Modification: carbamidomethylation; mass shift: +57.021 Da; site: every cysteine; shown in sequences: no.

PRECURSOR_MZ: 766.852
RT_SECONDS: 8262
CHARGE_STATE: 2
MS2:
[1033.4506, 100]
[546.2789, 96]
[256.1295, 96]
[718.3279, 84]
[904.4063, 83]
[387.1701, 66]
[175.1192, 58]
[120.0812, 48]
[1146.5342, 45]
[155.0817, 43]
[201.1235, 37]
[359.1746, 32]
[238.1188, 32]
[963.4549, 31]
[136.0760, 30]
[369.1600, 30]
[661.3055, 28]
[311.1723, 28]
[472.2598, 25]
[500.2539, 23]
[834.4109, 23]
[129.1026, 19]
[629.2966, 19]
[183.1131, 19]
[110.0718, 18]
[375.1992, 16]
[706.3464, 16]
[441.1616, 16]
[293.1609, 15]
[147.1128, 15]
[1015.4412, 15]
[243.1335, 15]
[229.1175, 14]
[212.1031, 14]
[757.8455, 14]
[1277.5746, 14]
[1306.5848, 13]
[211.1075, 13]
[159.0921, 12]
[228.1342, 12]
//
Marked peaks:
175.1192	y1 +R
546.2789	y4 +NWA
661.3055	y5 +N(deam)
718.3279	y6 +G
904.4063	y7 +W
1033.4506	y8 +E
1146.5342	y9 +I
1277.5746	y10 +M
155.0817	b2 +PG
256.1295	b3 +T
387.1701	b4 +M
500.2539	b5 +I
629.2966	b6 +E
1015.4412	y8-H2O
238.1188	b3-H2O
369.1600	b4-H2O
228.1342	a3
359.1746	a4
472.2598	a5
757.8455	parent-H2O++
243.1335	internal-IE
159.0921	immonium W
Assignment: PGTMIEWGN(deam)NWAR, 0.98
PTMs: deamidation on N9
Calculated monoisotopic mass: 1531.6878 Da
Cleavages seen: 9 of 12
Residues the ladder does not order: P1-G2, N10-A12

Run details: The origin of the sample is Homo sapiens. Recorded for this sample: method: Q Exactive, LC-MS/MS. Protein digestion was performed with trypsin. Spectra were acquired by HCD fragmentation.